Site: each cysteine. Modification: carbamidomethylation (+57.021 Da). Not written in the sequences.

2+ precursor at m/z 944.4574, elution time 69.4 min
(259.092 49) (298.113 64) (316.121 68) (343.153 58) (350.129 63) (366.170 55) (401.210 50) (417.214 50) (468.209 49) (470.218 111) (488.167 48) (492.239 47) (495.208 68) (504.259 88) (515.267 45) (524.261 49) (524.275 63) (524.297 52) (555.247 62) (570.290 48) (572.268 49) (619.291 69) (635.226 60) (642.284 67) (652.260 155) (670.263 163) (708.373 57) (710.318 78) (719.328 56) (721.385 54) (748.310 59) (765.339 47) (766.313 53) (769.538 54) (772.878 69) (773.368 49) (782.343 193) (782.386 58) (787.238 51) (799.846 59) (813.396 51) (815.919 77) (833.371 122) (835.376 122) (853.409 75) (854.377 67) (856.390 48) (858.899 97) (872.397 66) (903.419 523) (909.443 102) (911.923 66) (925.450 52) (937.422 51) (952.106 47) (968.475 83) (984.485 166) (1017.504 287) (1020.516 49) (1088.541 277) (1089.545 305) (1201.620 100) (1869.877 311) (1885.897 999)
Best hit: EELNNSIAIADVDLEDK
Reliability: probable
Elemental formula: C79H130N20O33
Error: -5.6 ppm
Explained intensity: 29%
Backbone bonds with an ion: 8 of 16
From protein: S1 RNA-binding domain-containing protein 1 (SRBD1, G3N3X2)
Taxon: Bos taurus
Neutral mass: 1886.900 Da
Stretches of unproven order: L3-S6, D11-V12, L14-K17
Fragment matches: 259.092 is b2 | 298.113 is internal NNS-H2O | 316.121 is internal NNS | 468.209 is b4-H2O | 504.259 is y4 | 619.291 is y5 | 670.263 is b6-NH3 | 833.371 is y7 | 853.409 is b8-H2O | 854.377 is b8-NH3 | 984.485 is b9 | 1017.504 is y9 | 1088.541 is y10 | 1089.545 is y10 iso1 | 1201.620 is y11

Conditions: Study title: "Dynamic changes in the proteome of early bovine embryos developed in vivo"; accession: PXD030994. This one is from Bos taurus. Conditions of this sample: strain: Holstein (donor dams); material: pooled embryos; setting: developed in vivo; time: blastocyst. Proteins were proteolysed with trypsin. Instrument = timsTOF Pro.